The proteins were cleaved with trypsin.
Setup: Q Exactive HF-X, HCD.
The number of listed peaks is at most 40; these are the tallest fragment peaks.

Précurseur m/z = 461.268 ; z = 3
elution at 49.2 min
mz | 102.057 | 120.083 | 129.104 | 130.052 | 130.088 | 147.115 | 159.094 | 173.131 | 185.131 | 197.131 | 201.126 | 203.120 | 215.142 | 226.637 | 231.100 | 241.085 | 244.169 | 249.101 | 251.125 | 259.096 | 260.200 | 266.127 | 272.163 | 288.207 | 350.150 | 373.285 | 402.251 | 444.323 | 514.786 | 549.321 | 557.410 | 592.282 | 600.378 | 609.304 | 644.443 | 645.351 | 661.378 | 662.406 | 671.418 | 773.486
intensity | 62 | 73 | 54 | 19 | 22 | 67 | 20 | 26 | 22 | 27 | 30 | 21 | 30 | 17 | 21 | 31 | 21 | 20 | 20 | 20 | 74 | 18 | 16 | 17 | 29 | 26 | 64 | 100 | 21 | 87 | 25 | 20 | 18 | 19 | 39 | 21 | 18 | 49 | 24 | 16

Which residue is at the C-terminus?
Lysine, symbol K.

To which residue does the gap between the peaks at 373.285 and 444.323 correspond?
The step is 71.038; alanine (A) has residue mass 71.037 and matches it.

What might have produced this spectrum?
QHTLEESIALLK (very high, 99%)

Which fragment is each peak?
immonium E = 102.06, y1-18 = 129.10, y1-17 = 130.09, y1 = 147.12, b2-17 = 249.10, y2 = 260.20, b2 = 266.13, internal-SIA = 272.16, b3-17 = 350.15, y3 = 373.29, y4 = 444.32, y5 = 557.41, b5-17 = 592.28, b5 = 609.30, y6 = 644.44, y7 = 773.49

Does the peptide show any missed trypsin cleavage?
No.